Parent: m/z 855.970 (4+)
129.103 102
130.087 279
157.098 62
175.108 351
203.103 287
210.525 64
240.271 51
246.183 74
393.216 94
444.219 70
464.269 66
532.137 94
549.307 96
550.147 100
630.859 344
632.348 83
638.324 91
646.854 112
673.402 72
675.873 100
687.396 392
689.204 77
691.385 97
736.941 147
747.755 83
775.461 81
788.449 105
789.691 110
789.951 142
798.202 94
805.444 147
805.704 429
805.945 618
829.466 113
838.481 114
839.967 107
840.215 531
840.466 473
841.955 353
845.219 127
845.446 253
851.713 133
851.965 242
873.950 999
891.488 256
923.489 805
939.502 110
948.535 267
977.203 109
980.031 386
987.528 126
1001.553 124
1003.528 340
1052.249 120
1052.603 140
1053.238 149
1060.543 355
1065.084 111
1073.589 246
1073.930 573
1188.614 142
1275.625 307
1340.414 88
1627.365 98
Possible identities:
1) TTPGFRLVEKYGLLVGGAASHRYDLGGLVM[Oxidation]VK, probable
Mods: oxidation on M30; Molecular formula: C155H250N42O43S; Calculated mass: 3419.8388 Da; Intensity explained: 49%; Bond coverage: 12 of 31; Protein: Nicotinate-nucleotide pyrophosphorylase [carboxylating] (QPRT, Q15274); Position in protein: 140-171; Protein's organism: Homo sapiens; Observed mass: 3419.851 Da; Residues whose order the peaks leave open: P3-E9, K10-Y11, G17-G27, V31-K32
Peak labels: y1-H2O at 129.103; y1-NH3 at 130.087; a2 at 175.108; b2 at 203.103; y2 at 246.183; y3 at 393.216; b11++ at 646.854; y20+++ at 691.385; b14++ at 788.449; y30++++ at 805.444; b15-NH3++ at 829.466; prec-CH4SO++++ at 839.967; y17-CH4SO++ at 841.955; y16++ at 845.446; prec-NH3++++ at 851.713; prec-NH3++++ iso1 at 851.965; y17++ at 873.950; y18-CH4SO++ at 891.488; y18++ at 923.489; b27+++ at 939.502; b28+++ at 977.203; y19++ at 980.031; b9 at 1001.553; y21++ at 1065.084; y30+++ at 1073.589; y30+++ iso1 at 1073.930

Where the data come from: Sample: Homo sapiens. Peptides were produced with trypsin as the protease. The data were collected using HCD fragmentation.